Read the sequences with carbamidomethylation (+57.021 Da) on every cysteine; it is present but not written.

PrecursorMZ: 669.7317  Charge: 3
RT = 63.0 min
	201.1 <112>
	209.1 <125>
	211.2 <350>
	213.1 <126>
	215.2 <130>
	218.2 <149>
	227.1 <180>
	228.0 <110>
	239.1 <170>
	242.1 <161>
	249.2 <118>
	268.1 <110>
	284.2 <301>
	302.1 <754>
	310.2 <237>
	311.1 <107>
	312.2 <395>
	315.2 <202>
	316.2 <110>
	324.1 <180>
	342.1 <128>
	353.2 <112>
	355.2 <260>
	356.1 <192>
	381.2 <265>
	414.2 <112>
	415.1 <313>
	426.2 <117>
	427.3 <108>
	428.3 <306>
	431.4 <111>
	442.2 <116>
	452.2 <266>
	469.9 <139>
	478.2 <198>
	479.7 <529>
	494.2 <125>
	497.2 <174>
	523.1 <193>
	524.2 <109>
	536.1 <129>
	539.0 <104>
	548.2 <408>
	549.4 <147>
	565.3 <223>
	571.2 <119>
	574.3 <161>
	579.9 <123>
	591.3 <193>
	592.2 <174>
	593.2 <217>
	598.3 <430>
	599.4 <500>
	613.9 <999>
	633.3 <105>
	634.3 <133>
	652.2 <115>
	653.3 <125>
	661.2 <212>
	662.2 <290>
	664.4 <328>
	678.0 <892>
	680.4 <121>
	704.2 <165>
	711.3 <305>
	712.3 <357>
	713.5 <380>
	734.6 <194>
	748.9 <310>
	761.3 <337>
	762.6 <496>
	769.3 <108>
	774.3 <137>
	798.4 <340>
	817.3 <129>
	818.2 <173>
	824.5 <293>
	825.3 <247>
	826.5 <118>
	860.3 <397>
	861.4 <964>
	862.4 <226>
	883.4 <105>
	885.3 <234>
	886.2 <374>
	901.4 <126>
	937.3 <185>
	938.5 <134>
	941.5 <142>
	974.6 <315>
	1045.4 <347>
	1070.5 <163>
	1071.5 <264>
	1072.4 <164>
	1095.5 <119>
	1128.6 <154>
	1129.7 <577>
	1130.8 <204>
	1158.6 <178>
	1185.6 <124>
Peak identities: 218.2 y2 | 355.2 y3 | 426.2 y4 | 497.2 y5 | 598.3 y6 | 711.3 y7 | 824.5 y8 | 937.3 y9 | 613.9 y18^3+ | 478.2 b5 | 591.3 b6 | 662.2 b7 | 761.3 b8 | 381.2 b8^2+ | 860.3 b9 | 479.7 b10^2+ | 1070.5 b11 | 201.1 y2-NH3
ID: [-17.0265]-QGATHIAVVPLLLLTAAHAK
Assignment confidence: 99%
Formula: C93H155N25O24 | Theoretical neutral mass: 2006.1677 Da | Share of listed intensity explained: 23% | Bonds covered: 15 of 19 | Organism: Bacillus subtilis | Neutral mass: 2006.173 Da

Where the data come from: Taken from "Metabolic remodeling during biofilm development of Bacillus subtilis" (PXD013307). Sample from Bacillus subtilis subsp. subtilis NCIB 3610 = ATCC 6051 = DSM 10. Conditions of this sample: strain: NCIB 3610; material: pellicle biofilm cells; time: 28 h. Digestion enzyme: trypsin. Tandem mass spectra were obtained by HCD. The fragment scans are low resolution (about ±0.5 m/z).